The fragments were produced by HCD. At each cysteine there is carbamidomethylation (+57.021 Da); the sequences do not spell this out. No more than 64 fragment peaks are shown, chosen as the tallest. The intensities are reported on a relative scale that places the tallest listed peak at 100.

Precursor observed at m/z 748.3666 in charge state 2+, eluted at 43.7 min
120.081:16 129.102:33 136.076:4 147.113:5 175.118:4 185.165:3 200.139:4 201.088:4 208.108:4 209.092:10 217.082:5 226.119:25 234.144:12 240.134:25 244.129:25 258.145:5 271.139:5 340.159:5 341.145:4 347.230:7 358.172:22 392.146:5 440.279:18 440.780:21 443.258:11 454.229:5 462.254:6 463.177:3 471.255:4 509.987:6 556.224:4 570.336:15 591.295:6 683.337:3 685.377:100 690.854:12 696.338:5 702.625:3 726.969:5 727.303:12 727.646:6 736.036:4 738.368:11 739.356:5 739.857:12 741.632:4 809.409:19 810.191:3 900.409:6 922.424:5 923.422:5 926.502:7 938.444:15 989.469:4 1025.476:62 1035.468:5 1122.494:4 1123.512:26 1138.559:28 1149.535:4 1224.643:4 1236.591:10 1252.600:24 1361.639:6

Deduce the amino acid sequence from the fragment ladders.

The neutral mass is 1494.719 Da for the 2+ precursor at m/z 748.3666.

y fragments, read from the C-terminus, starting with one water and one proton (19.018):
y1 147.113: +128.095 = K
y2 234.144: +87.031 = S
y3 347.230: +113.086 = L/I
y4 462.254: +115.024 = D
y5 591.295: +129.041 = E
y6 738.368: +147.073 = F
y7 809.409: +71.041 = A
y8 938.444: +129.035 = E
y9 1025.476: +87.032 = S
y10 1138.559: +113.083 = L/I
y11 1252.600: +114.041 = N
Mass difference, last y ion to MH+: 243.13 = a gap (could be D + K, or R + S, in either order)

In the b series, reading runs from the N-terminus and begins at a proton (1.007):
b2 244.129: +243.122 = a gap (could be D + K, or R + S, in either order)
b3 358.172: +114.043 = N
b4 471.255: +113.083 = L/I

What the steps support is [243.122 Da]NLSEAFEDLSK; they leave the rest open. L is written for L/I.

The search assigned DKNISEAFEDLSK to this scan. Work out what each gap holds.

- DK: calculated 243.122, observed 243.122
Peptide mass: 1494.720 Da (calculated).

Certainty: 99%
Marked peaks:
y9	1025.476
y1-H2O	129.102
y10	1138.559
b2-H2O	226.119
b2	244.129
y11	1252.600
b3	358.172
y7	809.409
immonium F	120.081
y8	938.444
y2	234.144
precursor-NH3++	739.857
y12++	690.854
y6	738.368
a4	443.258
y3	347.230
y5	591.295
y4	462.254
precursor-H2O++	739.356
y1	147.113
b4-NH3	454.229
int. FED	392.146
int. SE	217.082
b3-H2O	340.159
b4	471.255
b3-NH3	341.145
int. EA	201.088